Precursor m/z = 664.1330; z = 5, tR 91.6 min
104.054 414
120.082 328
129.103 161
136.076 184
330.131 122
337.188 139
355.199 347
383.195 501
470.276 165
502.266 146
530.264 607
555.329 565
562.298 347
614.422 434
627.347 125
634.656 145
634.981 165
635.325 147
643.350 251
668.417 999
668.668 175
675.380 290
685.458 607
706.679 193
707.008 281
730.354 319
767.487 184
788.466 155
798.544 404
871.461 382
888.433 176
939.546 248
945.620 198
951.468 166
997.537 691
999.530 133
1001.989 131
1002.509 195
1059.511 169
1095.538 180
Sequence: DRVAILVDDMADTC[Carbamidomethyl]GTIC[Carbamidomethyl]HAADKLLSAGATR
Estimated confidence: 0.90
Mods: carbamidomethylation on C14 and carbamidomethylation on C18
Chemical formula: C136H230N42O48S3
From protein: Ribose-phosphate pyrophosphokinase 1 (PRPS1, P60891)
Taxon: Homo sapiens
Stretches of unproven order: D1-I5, G15-K23, S26-R31
Peak labels:
104.054: immonium M
330.131: internal-VDD
555.329: b5
562.298: y6
634.656: y18^3+
668.417: b6
675.380: y7
706.679: y20^3+
707.008: y20^3+ isotope
730.354: y21^3+
767.487: b7
788.466: y8
871.461: y17^2+
951.468: y18^2+
997.537: b9
1001.989: y19^2+
1059.511: y20^2+

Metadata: Origin (species): Homo sapiens. Sample details: extract: whole proteome; method: triplex SILAC (light/medium/heavy), basic reversed-phase fractionation, Q Exactive; silac mix: light DMSO, medium lenalidomide 1 uM, heavy lenalidomide 10 uM; fraction: 20. Peptides were produced with trypsin as the protease. Fragmentation type: HCD.